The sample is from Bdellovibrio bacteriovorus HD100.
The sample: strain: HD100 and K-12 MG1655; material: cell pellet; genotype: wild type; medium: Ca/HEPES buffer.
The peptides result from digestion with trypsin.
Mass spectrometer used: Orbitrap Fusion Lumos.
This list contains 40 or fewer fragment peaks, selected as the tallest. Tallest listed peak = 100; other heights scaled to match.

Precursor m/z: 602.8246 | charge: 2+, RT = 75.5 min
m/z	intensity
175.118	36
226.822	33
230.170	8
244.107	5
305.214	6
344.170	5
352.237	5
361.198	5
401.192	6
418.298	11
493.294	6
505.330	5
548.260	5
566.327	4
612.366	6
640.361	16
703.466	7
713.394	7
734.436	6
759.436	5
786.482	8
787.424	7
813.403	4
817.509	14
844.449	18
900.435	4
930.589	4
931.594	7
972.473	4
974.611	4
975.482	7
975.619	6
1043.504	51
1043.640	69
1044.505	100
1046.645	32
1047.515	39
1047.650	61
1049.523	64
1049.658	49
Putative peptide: [TMTpro]-STFFGWR (near certain)
Formula: C52[13C]7H82N12[15N]2O13
Calculated monoisotopic mass: 1203.6361 Da
Precursor error: -1.2 ppm
Matched intensity: 17%
Bond coverage: 6 of 6
Organism: Bdellovibrio bacteriovorus
Measured neutral mass: 1203.635 Da
Stretches of unproven order: none
Peak labels:
- 175.118: y1
- 361.198: y2
- 813.403: y6
- 493.294: b2
- 640.361: b3
- 787.424: b4
- 844.449: b5
- 344.170: y2-NH3
- 401.192: y3-NH3
- 548.260: y4-NH3
- 612.366: a3
- 759.436: a4
- 305.214: whole tag
Probable second peptide in the scan: [TMTpro]-LSVVNLVR, 2+, precursor 602.39. Ions: b2 505.330, b4 703.466, y7 786.482, b5 817.509, b6 930.589